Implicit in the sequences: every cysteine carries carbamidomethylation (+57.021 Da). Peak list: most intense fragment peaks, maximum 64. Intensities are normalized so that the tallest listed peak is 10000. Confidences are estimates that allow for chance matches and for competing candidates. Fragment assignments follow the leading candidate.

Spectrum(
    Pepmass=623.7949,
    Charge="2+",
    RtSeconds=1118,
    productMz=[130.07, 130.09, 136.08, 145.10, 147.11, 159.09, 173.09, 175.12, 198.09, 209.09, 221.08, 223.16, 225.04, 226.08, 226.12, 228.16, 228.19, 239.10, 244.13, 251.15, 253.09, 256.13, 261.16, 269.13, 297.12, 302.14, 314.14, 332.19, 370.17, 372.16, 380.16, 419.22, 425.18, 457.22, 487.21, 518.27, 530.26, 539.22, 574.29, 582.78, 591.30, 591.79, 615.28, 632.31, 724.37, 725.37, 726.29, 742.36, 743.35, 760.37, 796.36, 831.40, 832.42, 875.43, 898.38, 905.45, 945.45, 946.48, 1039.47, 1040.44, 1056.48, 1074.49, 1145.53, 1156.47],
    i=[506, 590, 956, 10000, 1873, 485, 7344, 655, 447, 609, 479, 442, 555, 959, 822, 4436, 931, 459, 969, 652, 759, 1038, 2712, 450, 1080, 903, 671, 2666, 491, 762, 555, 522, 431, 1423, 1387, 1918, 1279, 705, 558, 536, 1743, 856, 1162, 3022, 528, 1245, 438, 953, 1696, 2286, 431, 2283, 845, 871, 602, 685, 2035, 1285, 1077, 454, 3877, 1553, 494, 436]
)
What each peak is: {"130.09": "y1-NH3", "145.10": "a2", "147.11": "y1", "159.09": "immonium W", "173.09": "b2", "244.13": "y2-NH3", "261.16": "y2", "302.14": "b3", "332.19": "y3", "372.16": "int. NWA", "487.21": "b5", "518.27": "y4", "632.31": "y5", "743.35": "y6-NH3", "760.37": "y6", "831.40": "y7", "898.38": "b8-NH3", "945.45": "y8", "1056.48": "y9-H2O", "1074.49": "y9", "1145.53": "y10"}
Assignment: TAT(+27.99)NAQNWANK
Assignment confidence: 0.90
Mods: formylation on T3
Formula: C52H79N17O19
Theoretical neutral mass: 1245.5738 Da
Cleavages seen: 10 of 10
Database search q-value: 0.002
Residues whose order the peaks leave open: none

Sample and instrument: Organism of origin: Equus caballus. Conditions of this sample: material: spermatozoa (semen pellet). enzyme=trypsin. These are HCD spectra acquired on Q Exactive HF.